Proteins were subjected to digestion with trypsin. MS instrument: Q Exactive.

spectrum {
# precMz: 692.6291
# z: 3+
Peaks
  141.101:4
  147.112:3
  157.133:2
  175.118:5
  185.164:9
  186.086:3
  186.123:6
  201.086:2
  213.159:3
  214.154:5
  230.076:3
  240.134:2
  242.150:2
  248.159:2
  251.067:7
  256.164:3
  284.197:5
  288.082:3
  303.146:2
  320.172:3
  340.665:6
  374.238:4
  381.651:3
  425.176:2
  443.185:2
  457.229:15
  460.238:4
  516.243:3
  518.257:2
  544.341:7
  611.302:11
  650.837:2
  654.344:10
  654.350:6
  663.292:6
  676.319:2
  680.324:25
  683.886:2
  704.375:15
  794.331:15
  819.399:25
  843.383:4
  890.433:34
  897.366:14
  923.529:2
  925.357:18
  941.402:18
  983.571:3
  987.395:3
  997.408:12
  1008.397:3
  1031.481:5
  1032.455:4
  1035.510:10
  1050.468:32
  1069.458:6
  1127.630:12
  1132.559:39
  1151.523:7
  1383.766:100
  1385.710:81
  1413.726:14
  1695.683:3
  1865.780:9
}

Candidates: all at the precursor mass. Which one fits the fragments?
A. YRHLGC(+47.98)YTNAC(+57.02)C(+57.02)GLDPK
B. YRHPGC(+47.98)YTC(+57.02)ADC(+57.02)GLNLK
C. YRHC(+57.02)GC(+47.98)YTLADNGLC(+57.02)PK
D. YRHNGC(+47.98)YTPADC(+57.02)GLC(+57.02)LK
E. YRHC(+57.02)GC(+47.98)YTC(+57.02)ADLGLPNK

B. b and y ions that find a matching peak: 5 for A, 13 for B, 3 for C, 3 for D and 3 for E.

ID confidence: fairly high
Peak identities: 147.11 = y(1); 303.15 = b(2)-NH3; 320.17 = b(2); 374.24 = y(3); 381.65 = b(6)²⁺; 457.23 = b(3); 544.34 = y(5); 611.30 = b(5); 704.38 = y(6); 819.40 = y(7); 890.43 = y(8); 897.37 = a(7); 925.36 = b(7); 1008.40 = b(8)-H2O; 1032.46 = y(9)-H2O; 1050.47 = y(9); 1151.52 = y(10)